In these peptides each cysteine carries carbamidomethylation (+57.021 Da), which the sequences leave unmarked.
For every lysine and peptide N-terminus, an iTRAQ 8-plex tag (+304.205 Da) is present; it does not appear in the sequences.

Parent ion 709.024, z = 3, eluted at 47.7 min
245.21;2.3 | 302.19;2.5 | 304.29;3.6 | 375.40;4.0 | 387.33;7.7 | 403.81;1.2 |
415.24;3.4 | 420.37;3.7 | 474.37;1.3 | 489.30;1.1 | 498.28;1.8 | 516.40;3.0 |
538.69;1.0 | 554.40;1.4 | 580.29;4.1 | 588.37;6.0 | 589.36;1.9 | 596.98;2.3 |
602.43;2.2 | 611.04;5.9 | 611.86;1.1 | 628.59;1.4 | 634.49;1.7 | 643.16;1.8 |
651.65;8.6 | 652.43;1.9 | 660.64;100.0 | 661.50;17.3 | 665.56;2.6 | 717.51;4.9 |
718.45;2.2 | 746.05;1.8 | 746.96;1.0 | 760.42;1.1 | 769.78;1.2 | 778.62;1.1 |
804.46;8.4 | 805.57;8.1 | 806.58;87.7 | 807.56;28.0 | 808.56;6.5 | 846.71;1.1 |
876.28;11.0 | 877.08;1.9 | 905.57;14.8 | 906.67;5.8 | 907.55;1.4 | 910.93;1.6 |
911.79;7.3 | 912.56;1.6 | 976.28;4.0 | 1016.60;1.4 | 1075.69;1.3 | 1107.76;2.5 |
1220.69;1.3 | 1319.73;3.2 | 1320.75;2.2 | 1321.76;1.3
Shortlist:
* DCLIPM[Oxidation]GITSENVAER (99%)
Mods: oxidation on M6
Molecular formula: C81[13C]7H149N24[15N]O31S2
Calculated mass: 2124.0498 Da
Share of listed intensity explained: 78%
Neutral mass: 2124.050 Da
Residues the ladder does not order: P5-M6, N12-V13
Annotation:
* 304.29 = y2
* 375.40 = y3
* 588.37 = y5
* 717.51 = y6
* 804.46 = y7
* 905.57 = y8
* 1075.69 = y10
* 1319.73 = y12
* 660.64 = y12^2
* 420.37 = b1
* 580.29 = b2
* 806.58 = b4
* 1107.76 = b7
* 611.04 = b8^2
* 876.28 = b13^2
* 911.79 = b14^2
* 976.28 = b15^2
* 651.65 = y12-H2O^2
* 665.56 = a3
* 589.36 = y5 isotope
* 718.45 = y6 isotope
* 807.56 = b4 isotope
* 906.67 = y8 isotope
* 1320.75 = y12 isotope

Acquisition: Sample species: Rattus rattus. Experimental condition: material: INS-1E insulinoma cells; strain: INS-1E. Enzyme: trypsin. Precursors were fragmented using CID; instrument: LTQ Orbitrap Velos. The fragment scans are low resolution (about ±0.5 m/z).